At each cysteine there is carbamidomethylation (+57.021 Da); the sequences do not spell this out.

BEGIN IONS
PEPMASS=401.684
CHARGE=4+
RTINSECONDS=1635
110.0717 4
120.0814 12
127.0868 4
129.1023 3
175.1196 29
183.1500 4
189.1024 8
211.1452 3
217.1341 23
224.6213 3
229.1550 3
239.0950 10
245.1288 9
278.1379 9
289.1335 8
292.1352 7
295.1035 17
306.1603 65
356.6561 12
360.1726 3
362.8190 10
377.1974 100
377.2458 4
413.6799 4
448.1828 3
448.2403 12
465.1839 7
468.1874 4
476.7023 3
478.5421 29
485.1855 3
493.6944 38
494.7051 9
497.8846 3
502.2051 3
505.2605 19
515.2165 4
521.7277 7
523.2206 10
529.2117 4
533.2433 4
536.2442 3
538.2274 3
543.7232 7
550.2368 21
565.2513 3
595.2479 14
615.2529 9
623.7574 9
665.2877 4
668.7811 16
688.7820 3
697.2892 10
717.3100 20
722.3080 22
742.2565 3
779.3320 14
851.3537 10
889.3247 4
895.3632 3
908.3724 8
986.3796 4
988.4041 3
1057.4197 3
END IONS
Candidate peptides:
  IPFNSHEGGCGAAMR, 0.99
Chemical formula: C66H102N22O21S2; Share of listed intensity explained: 56%; Bond coverage: 12 of 14; Observed mass: 1602.707 Da
What each peak is: imm. H (110.0717), imm. F (120.0814), y1+ (175.1196), a2+ (183.1500), y3++ (189.1024), b2+ (211.1452), internal PF-CO (217.1341), y4++ (224.6213), internal PF (245.1288), y2-NH3+ (289.1335), y2+ (306.1603), y3-NH3+ (360.1726), y3+ (377.1974), internal NSHE (468.1874), y5+ (505.2605), y10++ (523.2206), b10++ (550.2368), y12++ (623.7574), y6+ (665.2877), y13-NH3++ (688.7820), y13++ (697.2892), y7+ (722.3080), y8+ (779.3320), y9+ (908.3724)

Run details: The material is from Homo sapiens. Cleaved with trypsin. Fragmentation = HCD.